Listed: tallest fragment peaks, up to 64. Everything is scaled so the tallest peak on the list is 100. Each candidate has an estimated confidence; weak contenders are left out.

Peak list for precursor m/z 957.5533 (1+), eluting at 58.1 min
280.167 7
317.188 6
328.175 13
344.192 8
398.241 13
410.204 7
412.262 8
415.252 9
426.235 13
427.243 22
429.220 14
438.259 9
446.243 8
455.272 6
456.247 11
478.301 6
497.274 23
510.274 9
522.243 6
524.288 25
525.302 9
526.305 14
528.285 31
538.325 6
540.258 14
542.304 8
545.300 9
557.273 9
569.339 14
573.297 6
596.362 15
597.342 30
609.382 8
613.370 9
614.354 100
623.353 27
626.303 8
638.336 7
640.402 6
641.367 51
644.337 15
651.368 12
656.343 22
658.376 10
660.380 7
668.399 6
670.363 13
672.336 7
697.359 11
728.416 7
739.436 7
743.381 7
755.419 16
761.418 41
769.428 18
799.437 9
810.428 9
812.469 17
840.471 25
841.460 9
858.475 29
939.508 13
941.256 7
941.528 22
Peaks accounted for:
614.35 y6
641.37 b6
761.42 y7
528.29 b5
858.48 y8
623.35 b6-H2O
840.47 b8
497.27 internal-PSIQA
769.43 b7
812.47 a8
429.22 internal-PFPS
670.36 internal-PFPSIQ
426.24 internal-PSIQ
510.27 b5-H2O
613.37 a6
841.46 y8-NH3
344.19 b3
412.26 y4-H2O
542.30 internal-PFPSI
317.19 y3
ID: VPFPSIQAV 99%
Explained intensity: 49%
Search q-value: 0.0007
Source protein: Carboxypeptidase A1 (CPA1, P15085)
Species: Homo sapiens
Residues the ladder does not order: P4-S5

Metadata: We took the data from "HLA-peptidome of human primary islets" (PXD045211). The origin of the sample is Homo sapiens. Conditions of this sample: material: pancreatic islets; clinical group: non-diabetic donor; treatment: none (untreated); extract: HLA class I-bound peptides (W6/32 immunoprecipitation). Proteolytic digestion was not part of the sample preparation. Instrument of acquisition: timsTOF SCP.